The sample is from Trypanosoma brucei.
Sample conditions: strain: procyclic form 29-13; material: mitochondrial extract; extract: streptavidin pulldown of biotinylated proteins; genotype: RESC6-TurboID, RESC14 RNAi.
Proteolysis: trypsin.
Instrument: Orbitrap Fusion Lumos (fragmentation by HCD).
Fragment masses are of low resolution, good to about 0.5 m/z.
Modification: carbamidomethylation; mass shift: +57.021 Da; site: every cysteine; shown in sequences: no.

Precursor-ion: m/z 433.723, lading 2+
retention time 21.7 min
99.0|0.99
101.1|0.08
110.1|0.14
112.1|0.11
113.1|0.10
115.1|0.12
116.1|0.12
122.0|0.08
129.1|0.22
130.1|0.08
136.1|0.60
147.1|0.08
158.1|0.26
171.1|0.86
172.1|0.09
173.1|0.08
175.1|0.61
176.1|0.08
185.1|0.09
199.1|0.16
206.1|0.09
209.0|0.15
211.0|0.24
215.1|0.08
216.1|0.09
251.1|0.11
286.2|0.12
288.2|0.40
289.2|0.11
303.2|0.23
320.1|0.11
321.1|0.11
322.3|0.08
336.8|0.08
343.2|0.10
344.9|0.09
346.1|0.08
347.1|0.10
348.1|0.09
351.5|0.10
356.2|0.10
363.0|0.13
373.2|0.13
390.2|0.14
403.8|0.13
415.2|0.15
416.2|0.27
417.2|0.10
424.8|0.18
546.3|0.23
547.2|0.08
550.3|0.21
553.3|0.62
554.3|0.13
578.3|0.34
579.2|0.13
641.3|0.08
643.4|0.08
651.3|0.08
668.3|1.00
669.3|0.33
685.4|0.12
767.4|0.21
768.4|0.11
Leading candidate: VVDYSQR
Est. probability: 0.99
Next best: none
Modifications: none; Elemental formula: C37H59N11O13; Organism: Trypanosoma brucei; Precursor neutral mass: 865.431 Da
Explained peaks:
  136.1 imm(Y)
  158.1 y1-NH3
  171.1 a2
  175.1 y1
  199.1 b2
  286.2 a3 or y2-NH3
  303.2 y2
  373.2 y3-NH3
  390.2 y3
  424.8 prec-H2O²⁺
  546.3 b5-H2O
  547.2 b5-H2O 13C
  553.3 y4
  554.3 y4 13C
  668.3 y5
  669.3 y5 13C
  767.4 y6
  768.4 y6 13C